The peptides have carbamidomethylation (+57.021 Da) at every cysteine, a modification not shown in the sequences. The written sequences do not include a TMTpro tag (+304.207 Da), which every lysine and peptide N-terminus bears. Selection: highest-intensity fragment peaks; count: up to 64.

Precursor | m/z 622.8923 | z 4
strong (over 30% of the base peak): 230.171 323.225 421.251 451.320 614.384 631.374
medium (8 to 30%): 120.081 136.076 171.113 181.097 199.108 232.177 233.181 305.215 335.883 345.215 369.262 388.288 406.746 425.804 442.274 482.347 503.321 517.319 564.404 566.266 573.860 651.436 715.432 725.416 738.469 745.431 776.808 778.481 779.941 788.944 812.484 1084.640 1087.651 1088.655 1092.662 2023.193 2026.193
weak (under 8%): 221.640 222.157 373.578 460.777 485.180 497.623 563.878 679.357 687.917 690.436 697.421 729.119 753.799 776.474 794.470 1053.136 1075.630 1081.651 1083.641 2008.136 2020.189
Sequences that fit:
  KLLYNRPGTVSSLK, probability 99%
PTMs: only the fixed ones; Calculated mass: 2487.5359 Da; Explained intensity: 24%; Protein: Protein DEK (Dek, Q7TNV0); Position in protein: 115-128; Taxon: Mus musculus; Observed mass: 2487.540 Da; Termini: one end was not made by the enzyme; Order taken from the database: N5-R6, P7-V10
Interpreted peaks:
m/z 136.076: imm(Y)
m/z 305.215: intact tag
m/z 369.262: b1++
m/z 425.804: b2++
m/z 451.320: y1
m/z 482.347: b3++
m/z 563.878: b4++
m/z 564.404: y2
m/z 651.436: y3
m/z 690.436: b6-NH3++
m/z 738.469: y4
m/z 1075.630: y8-NH3
m/z 1092.662: y8

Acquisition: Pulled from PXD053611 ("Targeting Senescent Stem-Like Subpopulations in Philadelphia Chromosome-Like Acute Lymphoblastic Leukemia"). Species of origin: Mus musculus. Experimental condition: run type: fraction series; material: leukemia cells from xenograft; health: CRLF2-rearranged Ph-like B-cell acute lymphoblastic leukemia; treatment: ruxolitinib in vivo; extract: TiO2 phosphopeptide enrichment; mixed channels: ruxolitinib 0, 3, 7, 28, 56 days in two xenograft models; fraction: 18. Proteins were subjected to digestion with trypsin. The peptide ions were fragmented by HCD; the mass spectrometer was Q Exactive HF.